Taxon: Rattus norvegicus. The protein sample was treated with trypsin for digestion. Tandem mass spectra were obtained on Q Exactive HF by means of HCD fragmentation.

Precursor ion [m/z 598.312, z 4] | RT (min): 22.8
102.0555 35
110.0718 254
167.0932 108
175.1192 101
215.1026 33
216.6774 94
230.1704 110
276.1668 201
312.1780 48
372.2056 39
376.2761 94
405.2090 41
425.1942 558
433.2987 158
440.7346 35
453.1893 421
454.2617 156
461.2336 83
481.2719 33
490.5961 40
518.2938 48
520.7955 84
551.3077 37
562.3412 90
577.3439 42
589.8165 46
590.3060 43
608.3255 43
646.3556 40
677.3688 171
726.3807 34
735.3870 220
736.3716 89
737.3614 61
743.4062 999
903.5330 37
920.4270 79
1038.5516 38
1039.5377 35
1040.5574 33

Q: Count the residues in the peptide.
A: Peptide length = 18 residues.

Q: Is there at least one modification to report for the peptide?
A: Yes, the peptide is modified: a TMT 6/10/11-plex tag on the N-terminus, oxidation on M14 and a TMT 6/10/11-plex tag on K18.

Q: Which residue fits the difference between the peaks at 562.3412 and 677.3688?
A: With a residue mass of 115.0269, aspartate (D) matches the gap of 115.0276.

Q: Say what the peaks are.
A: y1 = 376.28; y2 = 433.30; y3 = 562.34; y4 = 677.37; y6^2+ = 461.23; b2 = 454.26; b3 = 551.31; b7 = 903.53; b8^2+ = 520.80; b9^2+ = 577.34; b12^2+ = 735.39; b12^3+ = 490.60; b12-H2O^2+ = 726.38; imm. E = 102.06; imm. H = 110.07; intact tag = 230.17

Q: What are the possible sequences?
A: (+229.16)-SHPGPVVHISDNPM(+15.99)DEGK(+229.16) - very strong, 99%

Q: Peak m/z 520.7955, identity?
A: The ion observed at m/z 520.7955 is b8^2+. It represents the first 8 residues (SHPGPVVH), charge 2+.

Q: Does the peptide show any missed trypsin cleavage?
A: Count: 0.

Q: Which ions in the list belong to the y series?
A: y1, y2, y3, y4 and y6.

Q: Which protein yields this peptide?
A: Syntaxin-binding protein 5 (Stxbp5, Q9WU70), residues 194 to 211.